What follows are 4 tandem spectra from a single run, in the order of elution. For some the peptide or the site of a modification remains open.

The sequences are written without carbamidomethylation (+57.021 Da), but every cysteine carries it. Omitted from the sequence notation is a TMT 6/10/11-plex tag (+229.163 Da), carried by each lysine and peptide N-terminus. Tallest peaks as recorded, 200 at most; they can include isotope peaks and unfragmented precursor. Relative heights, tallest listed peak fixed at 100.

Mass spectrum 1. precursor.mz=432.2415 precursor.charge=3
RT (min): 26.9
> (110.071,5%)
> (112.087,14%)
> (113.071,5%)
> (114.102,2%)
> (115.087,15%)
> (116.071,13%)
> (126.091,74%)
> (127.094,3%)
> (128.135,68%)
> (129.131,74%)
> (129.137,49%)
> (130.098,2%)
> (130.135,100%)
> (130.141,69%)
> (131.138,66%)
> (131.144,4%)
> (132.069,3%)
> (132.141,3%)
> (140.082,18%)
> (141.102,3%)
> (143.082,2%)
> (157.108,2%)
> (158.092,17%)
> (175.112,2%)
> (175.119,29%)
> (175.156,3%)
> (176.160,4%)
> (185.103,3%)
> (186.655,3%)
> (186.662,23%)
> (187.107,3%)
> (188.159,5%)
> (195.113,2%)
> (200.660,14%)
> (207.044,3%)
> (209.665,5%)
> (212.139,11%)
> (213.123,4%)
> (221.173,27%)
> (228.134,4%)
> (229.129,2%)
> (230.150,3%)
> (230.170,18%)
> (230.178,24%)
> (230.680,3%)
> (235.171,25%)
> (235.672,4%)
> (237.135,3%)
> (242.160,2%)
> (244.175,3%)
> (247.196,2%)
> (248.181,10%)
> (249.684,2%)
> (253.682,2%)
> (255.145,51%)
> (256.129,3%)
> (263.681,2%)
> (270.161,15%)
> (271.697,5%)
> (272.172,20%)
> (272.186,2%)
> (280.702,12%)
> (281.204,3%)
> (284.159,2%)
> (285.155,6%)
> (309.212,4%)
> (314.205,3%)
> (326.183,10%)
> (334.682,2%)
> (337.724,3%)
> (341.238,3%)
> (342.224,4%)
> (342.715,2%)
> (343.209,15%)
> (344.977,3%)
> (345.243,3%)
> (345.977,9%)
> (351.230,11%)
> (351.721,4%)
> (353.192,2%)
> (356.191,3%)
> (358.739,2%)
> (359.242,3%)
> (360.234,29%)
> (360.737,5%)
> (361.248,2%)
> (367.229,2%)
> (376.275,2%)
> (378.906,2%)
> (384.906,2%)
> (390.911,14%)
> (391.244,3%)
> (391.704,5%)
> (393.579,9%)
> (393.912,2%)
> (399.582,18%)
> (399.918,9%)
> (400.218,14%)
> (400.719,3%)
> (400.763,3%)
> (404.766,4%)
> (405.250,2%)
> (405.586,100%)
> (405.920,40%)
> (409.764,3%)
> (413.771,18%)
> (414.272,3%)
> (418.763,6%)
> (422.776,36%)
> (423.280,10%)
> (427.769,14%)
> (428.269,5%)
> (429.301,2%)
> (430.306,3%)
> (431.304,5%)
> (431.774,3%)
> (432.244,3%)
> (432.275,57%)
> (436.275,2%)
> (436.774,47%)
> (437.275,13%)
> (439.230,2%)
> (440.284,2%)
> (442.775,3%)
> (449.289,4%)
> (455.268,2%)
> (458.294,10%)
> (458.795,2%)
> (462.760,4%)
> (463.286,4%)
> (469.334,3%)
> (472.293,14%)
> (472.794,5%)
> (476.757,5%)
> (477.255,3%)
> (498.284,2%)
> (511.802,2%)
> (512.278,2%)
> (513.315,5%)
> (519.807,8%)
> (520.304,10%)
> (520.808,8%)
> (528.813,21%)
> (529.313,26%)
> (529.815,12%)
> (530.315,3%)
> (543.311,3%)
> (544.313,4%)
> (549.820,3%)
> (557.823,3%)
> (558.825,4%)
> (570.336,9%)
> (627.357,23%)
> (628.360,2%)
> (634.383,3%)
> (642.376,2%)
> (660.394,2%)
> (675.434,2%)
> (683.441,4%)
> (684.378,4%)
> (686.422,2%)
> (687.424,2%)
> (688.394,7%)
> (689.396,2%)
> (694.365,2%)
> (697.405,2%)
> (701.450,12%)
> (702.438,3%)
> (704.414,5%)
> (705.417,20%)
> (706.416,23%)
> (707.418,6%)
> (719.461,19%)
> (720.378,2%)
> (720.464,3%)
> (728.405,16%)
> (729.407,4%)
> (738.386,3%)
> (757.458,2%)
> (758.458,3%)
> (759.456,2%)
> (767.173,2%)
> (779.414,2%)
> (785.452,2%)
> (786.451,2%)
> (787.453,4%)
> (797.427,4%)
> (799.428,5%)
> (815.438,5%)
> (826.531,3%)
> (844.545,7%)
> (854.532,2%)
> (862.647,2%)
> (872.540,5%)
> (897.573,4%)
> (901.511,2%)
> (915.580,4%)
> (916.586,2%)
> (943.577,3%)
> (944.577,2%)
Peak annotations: none made
Proposed sequence: none found

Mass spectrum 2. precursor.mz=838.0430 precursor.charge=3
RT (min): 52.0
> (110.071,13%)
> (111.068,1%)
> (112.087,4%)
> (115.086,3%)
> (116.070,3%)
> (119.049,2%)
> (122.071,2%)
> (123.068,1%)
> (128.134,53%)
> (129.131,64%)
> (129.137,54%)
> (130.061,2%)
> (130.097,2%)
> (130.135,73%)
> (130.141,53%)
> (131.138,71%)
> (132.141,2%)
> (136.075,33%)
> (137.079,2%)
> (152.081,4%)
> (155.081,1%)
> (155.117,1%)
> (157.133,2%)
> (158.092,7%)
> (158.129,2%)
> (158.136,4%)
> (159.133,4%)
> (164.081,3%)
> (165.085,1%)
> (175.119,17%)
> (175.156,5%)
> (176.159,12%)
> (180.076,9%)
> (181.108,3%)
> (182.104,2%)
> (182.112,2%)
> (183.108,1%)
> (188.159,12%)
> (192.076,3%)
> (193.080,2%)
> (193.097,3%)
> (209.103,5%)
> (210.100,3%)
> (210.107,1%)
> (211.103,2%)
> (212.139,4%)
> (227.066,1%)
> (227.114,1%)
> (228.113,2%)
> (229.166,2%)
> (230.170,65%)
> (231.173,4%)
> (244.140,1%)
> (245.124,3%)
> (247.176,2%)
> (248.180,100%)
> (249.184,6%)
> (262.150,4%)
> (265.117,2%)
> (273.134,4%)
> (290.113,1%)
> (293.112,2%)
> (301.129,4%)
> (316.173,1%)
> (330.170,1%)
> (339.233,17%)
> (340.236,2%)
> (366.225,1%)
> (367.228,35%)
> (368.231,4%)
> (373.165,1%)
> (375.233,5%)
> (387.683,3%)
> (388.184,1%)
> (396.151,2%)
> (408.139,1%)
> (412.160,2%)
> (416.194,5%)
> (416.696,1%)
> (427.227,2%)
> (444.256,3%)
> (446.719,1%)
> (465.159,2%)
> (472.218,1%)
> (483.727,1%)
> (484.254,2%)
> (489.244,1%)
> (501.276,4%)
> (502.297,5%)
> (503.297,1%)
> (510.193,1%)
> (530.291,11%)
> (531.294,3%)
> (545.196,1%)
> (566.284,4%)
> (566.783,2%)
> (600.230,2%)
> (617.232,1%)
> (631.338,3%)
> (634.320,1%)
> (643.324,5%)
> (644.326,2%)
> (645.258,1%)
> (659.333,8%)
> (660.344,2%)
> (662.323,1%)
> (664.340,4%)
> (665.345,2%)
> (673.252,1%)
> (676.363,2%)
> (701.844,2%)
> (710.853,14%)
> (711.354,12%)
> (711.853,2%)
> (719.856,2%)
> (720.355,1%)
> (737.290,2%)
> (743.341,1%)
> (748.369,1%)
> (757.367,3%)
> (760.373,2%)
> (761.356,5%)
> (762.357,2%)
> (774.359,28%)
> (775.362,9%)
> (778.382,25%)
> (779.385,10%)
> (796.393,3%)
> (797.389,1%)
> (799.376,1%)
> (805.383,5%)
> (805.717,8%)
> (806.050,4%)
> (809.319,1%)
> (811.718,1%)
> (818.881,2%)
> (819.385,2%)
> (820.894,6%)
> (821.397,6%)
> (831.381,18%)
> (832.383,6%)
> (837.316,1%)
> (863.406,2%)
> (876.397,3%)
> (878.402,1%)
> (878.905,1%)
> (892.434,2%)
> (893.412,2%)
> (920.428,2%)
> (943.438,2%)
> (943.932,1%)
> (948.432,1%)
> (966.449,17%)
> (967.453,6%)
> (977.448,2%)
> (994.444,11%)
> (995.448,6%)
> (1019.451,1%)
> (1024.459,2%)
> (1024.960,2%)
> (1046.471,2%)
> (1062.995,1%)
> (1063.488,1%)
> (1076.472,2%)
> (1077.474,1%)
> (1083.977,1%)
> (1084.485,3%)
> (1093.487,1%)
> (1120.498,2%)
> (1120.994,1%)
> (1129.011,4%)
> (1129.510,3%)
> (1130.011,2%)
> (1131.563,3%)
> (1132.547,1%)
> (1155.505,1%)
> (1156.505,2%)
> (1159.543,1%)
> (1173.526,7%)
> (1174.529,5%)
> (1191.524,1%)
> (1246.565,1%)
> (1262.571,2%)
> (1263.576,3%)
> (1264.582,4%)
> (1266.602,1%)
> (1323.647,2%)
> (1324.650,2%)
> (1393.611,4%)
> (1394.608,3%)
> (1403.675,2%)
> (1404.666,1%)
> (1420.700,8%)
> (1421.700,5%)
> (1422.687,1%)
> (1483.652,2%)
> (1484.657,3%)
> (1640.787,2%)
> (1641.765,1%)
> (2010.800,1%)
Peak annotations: none made
Proposed sequence: no confident match

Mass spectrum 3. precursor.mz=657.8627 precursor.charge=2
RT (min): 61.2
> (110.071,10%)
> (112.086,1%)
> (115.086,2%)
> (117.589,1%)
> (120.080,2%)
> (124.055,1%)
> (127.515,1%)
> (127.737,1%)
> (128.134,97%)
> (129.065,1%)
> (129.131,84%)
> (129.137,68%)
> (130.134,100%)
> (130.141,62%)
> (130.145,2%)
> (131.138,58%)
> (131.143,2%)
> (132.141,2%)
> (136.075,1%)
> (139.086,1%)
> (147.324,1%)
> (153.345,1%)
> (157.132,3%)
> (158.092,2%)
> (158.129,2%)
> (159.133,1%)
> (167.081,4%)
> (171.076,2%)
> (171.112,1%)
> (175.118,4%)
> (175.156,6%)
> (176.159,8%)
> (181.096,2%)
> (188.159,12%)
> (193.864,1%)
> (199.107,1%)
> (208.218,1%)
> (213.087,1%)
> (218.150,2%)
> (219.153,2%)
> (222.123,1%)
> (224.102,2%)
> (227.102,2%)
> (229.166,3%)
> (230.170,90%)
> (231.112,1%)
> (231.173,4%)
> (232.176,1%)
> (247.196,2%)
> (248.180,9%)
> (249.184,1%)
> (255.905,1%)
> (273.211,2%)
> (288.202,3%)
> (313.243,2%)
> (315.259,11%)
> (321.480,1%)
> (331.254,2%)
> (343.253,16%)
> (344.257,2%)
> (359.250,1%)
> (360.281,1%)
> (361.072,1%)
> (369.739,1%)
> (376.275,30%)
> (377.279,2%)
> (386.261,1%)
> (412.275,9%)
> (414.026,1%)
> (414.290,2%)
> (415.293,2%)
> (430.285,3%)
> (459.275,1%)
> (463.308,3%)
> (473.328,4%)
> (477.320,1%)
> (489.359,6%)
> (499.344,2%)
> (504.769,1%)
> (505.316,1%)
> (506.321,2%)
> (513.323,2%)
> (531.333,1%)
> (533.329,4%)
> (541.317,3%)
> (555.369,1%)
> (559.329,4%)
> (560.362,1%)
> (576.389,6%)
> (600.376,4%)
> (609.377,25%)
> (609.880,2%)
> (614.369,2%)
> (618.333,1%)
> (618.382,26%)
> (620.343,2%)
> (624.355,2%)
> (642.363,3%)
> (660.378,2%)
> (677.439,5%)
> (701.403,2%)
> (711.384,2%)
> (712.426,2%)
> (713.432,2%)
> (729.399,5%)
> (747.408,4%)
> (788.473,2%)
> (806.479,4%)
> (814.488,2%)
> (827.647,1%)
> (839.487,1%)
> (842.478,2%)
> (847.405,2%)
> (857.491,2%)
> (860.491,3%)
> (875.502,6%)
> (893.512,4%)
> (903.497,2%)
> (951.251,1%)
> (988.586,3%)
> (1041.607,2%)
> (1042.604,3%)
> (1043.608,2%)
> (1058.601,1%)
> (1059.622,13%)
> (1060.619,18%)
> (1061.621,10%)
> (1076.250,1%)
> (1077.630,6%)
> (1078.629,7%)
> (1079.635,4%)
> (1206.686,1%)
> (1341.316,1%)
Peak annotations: none made
Proposed sequence: unknown

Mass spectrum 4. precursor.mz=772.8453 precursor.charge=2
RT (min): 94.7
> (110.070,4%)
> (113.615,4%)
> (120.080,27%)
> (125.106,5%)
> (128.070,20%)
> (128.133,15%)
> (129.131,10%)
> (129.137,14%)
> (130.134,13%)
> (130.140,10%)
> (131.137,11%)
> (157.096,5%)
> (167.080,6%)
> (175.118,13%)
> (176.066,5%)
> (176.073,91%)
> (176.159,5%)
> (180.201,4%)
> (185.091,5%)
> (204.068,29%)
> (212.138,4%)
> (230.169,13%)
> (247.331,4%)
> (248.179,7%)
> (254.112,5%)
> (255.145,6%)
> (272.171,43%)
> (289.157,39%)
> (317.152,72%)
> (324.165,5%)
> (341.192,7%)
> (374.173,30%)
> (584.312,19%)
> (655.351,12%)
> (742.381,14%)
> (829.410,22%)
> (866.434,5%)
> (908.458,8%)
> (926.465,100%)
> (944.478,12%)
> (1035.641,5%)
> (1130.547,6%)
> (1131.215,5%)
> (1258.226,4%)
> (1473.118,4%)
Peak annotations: none made
Proposed sequence: no confident match

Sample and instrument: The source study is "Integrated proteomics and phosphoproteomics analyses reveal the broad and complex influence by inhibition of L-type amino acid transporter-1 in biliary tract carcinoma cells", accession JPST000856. This sample is of Homo sapiens origin. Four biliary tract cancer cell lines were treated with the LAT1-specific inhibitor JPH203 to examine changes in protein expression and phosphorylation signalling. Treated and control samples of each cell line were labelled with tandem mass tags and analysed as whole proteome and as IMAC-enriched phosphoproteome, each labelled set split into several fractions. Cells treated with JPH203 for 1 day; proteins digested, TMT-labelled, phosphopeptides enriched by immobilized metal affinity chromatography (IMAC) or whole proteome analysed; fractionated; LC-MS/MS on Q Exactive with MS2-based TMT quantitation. Conditions of this sample: strain: KKU-213; material: biliary tract cancer cells; extract: IMAC phosphopeptide enrichment. Proteolysis was carried out with trypsin. The peptides were measured on Q Exactive.